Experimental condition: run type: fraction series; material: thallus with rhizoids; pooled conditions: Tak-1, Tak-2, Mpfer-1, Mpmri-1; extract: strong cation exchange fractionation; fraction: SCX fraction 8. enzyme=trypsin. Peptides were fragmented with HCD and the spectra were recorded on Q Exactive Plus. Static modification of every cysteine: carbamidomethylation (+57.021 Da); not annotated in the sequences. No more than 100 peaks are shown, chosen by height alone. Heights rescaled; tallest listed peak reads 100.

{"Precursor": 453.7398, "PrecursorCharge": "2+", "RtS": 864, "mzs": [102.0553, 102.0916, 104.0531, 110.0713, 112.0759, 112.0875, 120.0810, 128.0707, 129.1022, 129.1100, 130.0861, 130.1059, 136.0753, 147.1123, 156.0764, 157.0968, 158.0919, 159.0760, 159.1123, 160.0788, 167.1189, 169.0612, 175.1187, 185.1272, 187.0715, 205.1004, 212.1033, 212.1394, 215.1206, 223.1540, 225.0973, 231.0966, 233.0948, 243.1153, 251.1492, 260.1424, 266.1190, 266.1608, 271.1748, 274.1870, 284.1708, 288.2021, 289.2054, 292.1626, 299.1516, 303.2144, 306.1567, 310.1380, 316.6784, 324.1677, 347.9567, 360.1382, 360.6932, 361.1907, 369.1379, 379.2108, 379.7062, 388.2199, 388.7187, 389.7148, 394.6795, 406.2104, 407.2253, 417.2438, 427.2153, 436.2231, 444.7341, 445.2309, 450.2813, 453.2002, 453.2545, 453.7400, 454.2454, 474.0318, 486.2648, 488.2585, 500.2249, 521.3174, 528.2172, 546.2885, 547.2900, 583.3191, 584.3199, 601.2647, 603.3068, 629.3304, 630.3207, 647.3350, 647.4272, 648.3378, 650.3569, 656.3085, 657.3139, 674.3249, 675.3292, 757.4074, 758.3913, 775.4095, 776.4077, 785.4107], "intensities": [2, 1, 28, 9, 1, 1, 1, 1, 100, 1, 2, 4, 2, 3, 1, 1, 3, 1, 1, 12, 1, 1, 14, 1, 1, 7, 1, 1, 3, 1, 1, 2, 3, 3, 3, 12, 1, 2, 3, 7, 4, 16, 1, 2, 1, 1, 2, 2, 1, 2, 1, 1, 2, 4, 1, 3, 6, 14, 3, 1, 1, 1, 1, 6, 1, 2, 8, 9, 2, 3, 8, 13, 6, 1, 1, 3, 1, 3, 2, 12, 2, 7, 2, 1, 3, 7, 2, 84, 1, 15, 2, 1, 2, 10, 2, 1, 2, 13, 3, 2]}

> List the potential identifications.
MKTEELR (prob. 99%)

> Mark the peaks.
102.0553 = immonium E, 104.0531 = immonium M, 112.0875 = immonium R-NH3, 158.0919 = y1-NH3, 175.1187 = y1, 231.0966 = int TE, 243.1153 = b2-NH3, 260.1424 = b2, 271.1748 = y2-NH3, 288.2021 = y2, 289.2054 = y2 iso1, 310.1380 = b5^2, 324.1677 = y5^2, 360.1382 = int TEE, 361.1907 = b3, 379.2108 = y6-H2O^2, 379.7062 = y6-NH3^2, 388.2199 = y6^2, 388.7187 = y6^2 iso1, 417.2438 = y3, 444.7341 = prec-H2O^2, 445.2309 = prec-NH3^2, 453.7400 = prec^2, 454.2454 = prec^2 iso1, 546.2885 = y4, 547.2900 = y4 iso1, 601.2647 = b5-H2O, 629.3304 = y5-H2O, 647.3350 = y5, 648.3378 = y5 iso1

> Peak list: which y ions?
y1, y2, y3, y4, y5 and y6.

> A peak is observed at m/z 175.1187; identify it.
The annotation at m/z 175.1187 is y1, which stands for the last residue (R), charge 1+.